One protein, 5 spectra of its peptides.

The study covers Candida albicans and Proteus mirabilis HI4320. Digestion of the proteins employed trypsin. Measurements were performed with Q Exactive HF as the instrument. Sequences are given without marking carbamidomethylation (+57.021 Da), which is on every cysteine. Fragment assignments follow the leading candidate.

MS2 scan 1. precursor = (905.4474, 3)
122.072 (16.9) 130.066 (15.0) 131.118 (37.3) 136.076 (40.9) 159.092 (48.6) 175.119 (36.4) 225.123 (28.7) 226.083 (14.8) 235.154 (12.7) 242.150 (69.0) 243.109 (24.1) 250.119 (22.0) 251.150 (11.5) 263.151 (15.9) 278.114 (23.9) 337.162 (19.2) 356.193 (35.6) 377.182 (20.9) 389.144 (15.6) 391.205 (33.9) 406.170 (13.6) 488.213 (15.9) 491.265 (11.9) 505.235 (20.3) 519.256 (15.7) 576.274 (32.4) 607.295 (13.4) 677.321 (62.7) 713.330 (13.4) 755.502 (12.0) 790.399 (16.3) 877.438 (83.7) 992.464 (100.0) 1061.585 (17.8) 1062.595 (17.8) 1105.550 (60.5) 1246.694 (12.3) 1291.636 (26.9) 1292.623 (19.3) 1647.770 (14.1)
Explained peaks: [(175.12, "y1 +R"), (505.24, "y4 +NSE"), (576.27, "y5 +A"), (677.32, "y6 +T"), (790.40, "y7 +L"), (877.44, "y8 +S"), (992.46, "y9 +D"), (1105.55, "y10 +I"), (1291.64, "y11 +W"), (1647.77, "y14 +NNQ"), (242.15, "b2 +IQ"), (356.19, "b3 +N"), (519.26, "b4 +Y"), (488.21, "y4-NH3"), (1292.62, "y22-NH3(2+)"), (225.12, "b2-NH3"), (491.27, "a4"), (243.11, "int(QN)"), (250.12, "int(NY-CO)"), (251.15, "int(HI)"), (278.11, "int(NY)"), (337.16, "int(AQH)"), (377.18, "int(NYV)"), (406.17, "int(QNY)"), (136.08, "Imm-Y"), (159.09, "Imm-W")]
Likeliest peptide: IQNYVAQHINNQWIDSLTANSER
Confidence: firm
Other possibilities: nothing close

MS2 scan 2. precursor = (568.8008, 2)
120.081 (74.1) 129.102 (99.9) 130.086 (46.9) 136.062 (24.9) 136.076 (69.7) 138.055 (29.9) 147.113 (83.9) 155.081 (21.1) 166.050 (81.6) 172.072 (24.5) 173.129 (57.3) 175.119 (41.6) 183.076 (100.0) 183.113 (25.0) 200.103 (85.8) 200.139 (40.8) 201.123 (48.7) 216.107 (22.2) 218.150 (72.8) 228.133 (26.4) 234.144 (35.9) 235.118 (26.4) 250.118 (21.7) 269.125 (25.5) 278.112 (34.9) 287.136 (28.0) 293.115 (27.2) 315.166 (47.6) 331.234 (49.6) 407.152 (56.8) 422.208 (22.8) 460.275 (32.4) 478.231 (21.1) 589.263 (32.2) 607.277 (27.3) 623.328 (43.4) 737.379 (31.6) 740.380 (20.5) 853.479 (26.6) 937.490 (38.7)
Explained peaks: [(147.11, "y1 +K"), (218.15, "y2 +A"), (331.23, "y3 +I"), (460.28, "y4 +E"), (737.38, "y6 +NY"), (937.49, "y8 +SL"), (200.10, "b2 +AQ"), (287.14, "b3 +S"), (129.10, "y1-H2O"), (130.09, "y1-NH3"), (200.14, "y2-H2O"), (201.12, "y2-NH3"), (183.08, "b2-NH3"), (269.13, "b3-H2O"), (228.13, "int(LN)"), (250.12, "int(NY-CO)"), (278.11, "int(NY)"), (293.12, "int(YE)"), (315.17, "int(SLN)"), (478.23, "int(SLNY)"), (136.08, "Imm-Y")]
Likeliest peptide: AQSLNYEIAK
Confidence: firm
Other possibilities: nothing close

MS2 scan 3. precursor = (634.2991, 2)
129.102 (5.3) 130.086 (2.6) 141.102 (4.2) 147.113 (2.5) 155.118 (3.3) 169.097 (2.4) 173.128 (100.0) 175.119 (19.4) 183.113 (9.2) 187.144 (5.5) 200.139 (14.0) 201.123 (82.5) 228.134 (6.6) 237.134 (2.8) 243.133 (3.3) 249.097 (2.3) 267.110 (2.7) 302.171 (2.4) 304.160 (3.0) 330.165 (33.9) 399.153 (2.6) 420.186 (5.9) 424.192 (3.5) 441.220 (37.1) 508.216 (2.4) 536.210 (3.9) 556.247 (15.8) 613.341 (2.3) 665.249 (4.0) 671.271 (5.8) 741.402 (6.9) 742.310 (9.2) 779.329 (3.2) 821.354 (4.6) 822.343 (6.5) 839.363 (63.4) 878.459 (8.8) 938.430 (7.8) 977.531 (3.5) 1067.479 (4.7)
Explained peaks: [(175.12, "y1 +R"), (304.16, "y2 +E"), (441.22, "y3 +H"), (556.25, "y4 +D"), (671.27, "y5 +D"), (742.31, "y6 +A"), (839.36, "y7 +P"), (420.19, "y7(2+)"), (938.43, "y8 +V"), (1067.48, "y9 +E"), (201.12, "b2 +SL"), (330.17, "b3 +E"), (424.19, "y3-NH3"), (821.35, "y7-H2O"), (822.34, "y7-NH3"), (183.11, "b2-H2O"), (173.13, "a2"), (302.17, "a3"), (141.10, "int(PA-CO)"), (169.10, "int(PA)"), (243.13, "int(LE)"), (249.10, "int(HE-H2O)"), (267.11, "int(HE)"), (399.15, "int(PADD)"), (536.21, "int(PADDH)"), (665.25, "int(PADDHE)")]
Likeliest peptide: SLEVPADDHER
Confidence: firm
Other possibilities: nothing close

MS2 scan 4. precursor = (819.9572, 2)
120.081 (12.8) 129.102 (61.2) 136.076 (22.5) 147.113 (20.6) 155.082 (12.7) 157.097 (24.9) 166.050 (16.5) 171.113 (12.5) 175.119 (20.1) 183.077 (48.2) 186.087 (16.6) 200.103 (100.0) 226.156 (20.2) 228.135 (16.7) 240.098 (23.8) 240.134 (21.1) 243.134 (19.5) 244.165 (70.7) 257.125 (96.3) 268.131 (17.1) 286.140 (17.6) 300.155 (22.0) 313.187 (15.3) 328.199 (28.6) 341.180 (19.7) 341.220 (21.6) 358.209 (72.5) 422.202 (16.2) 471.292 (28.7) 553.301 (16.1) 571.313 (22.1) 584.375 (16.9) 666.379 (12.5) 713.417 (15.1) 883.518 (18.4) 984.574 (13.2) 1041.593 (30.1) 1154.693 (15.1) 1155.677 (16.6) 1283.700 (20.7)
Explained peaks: [(147.11, "y1 +K"), (244.17, "y2 +P"), (358.21, "y3 +N"), (471.29, "y4 +I"), (584.38, "y5 +L"), (713.42, "y6 +E"), (883.52, "y8 +GI"), (984.57, "y9 +T"), (1041.59, "y10 +G"), (200.10, "b2 +AQ"), (257.13, "b3 +G"), (129.10, "y1-H2O"), (226.16, "y2-H2O"), (341.18, "y3-NH3"), (183.08, "b2-NH3"), (240.10, "b3-NH3"), (157.10, "int(GV)"), (171.11, "int(LG)"), (186.09, "int(QG)"), (228.14, "int(IN)"), (243.13, "int(EL)"), (268.13, "int(GVE-H2O)"), (286.14, "int(GVE)"), (300.16, "int(ELG)"), (341.22, "int(LIN)")]
Likeliest peptide: AQGVELGTGIELINPK
Confidence: firm
Other possibilities: nothing close

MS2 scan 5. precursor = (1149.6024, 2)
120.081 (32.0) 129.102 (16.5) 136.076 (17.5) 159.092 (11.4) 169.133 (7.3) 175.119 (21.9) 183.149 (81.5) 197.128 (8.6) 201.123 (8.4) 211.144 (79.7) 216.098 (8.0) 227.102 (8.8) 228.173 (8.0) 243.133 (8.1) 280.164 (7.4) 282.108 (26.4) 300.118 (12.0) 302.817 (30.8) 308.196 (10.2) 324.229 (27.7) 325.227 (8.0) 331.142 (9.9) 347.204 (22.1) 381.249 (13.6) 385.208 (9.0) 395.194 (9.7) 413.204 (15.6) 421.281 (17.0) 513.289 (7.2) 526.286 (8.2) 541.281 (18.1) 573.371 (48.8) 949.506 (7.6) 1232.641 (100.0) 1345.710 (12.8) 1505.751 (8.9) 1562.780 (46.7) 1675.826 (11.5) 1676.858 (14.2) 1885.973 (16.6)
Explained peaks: [(175.12, "y1 +R"), (347.20, "y3 +AT"), (573.37, "y5 +LI"), (949.51, "y8 +NFD"), (1232.64, "y10 +PW"), (1345.71, "y11 +I"), (1505.75, "y12 +C"), (1562.78, "y13 +G"), (1885.97, "y16 +PLL"), (300.12, "b3 +N[Deamidated]SP"), (413.20, "b4 +L"), (282.11, "b3-H2O"), (395.19, "b4-H2O"), (385.21, "a4"), (183.15, "int(PL-CO)"), (211.14, "int(PL)"), (308.20, "int(PLP)"), (324.23, "int(LPL)"), (331.14, "int(LGC)"), (381.25, "int(PLLG)"), (421.28, "int(PLPL)"), (541.28, "int(PLLGC)"), (120.08, "Imm-F"), (159.09, "Imm-W")]
Likeliest peptide: N[Deamidated]SPLPLLGCIPWNFDLIATR
Confidence: good
Other possibilities: nothing close

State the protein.
Phosphate acetyltransferase (pta, B4EZE0, Proteus mirabilis).

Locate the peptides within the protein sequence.
AQSLNYEIAK (117-126), NSPLPLLGCIPWNFDLIATR (210-229), SLEVPADDHER (345-355), IQNYVAQHINNQWIDSLTANSER (359-381), AQGVELGTGIELINPK (445-460).

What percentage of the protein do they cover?
11% coverage, from 80 of 714 residues.